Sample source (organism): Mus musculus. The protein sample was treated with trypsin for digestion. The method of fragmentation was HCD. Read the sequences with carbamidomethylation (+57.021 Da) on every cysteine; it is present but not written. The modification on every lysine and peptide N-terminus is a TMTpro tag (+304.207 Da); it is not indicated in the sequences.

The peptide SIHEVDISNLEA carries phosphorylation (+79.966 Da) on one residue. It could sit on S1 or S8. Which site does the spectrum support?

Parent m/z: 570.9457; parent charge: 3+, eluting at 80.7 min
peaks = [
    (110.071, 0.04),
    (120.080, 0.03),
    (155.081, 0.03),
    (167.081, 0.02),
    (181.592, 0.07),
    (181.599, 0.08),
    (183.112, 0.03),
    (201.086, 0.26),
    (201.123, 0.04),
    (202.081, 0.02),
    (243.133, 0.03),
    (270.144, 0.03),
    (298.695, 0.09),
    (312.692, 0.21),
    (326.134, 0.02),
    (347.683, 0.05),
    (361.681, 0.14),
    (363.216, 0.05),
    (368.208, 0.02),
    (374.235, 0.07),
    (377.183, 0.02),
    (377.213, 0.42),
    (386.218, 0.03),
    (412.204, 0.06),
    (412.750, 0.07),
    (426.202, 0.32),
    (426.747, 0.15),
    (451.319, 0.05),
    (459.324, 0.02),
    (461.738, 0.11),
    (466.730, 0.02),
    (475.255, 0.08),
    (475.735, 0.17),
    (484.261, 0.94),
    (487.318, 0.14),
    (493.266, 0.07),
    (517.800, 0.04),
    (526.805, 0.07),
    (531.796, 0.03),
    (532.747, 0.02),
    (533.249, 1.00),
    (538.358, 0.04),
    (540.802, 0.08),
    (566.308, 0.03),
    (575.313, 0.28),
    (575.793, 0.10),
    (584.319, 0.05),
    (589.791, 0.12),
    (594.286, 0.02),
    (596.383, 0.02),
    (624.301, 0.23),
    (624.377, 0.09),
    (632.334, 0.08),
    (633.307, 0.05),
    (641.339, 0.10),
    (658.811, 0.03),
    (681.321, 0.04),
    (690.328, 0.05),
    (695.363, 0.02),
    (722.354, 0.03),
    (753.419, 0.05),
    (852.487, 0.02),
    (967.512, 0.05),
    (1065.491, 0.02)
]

Putting the modification on S1 matches b3^2+ at 361.681, b4^2+ at 426.202 and b5^2+ at 475.735; putting it on S8 does not. The answer is S1, corresponding to S[Phospho]IHEVDISNLEA.

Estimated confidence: 99%
Matched peaks: [(484.261, "b6-98^2+"), (377.213, "b4-98^2+"), (426.202, "b4^2+"), (201.086, "y2-18"), (624.301, "b8-18^2+"), (312.692, "b3-98^2+"), (475.735, "b5^2+"), (426.747, "b5-98^2+"), (487.318, "b2-98"), (361.681, "b3^2+"), (589.791, "b7^2+"), (641.339, "b9-98^2+"), (624.377, "b3-98"), (540.802, "b7-98^2+"), (753.419, "b4-98"), (584.319, "b8-98^2+"), (690.328, "b9^2+"), (633.307, "b8^2+"), (967.512, "b6-98"), (110.071, "H immonium"), (681.321, "b9-18^2+"), (201.123, "internal IS"), (183.112, "internal IS-18"), (243.133, "internal LE"), (722.354, "b3"), (1065.491, "b6"), (202.081, "internal SN"), (466.730, "b5-18^2+"), (852.487, "b5-98")]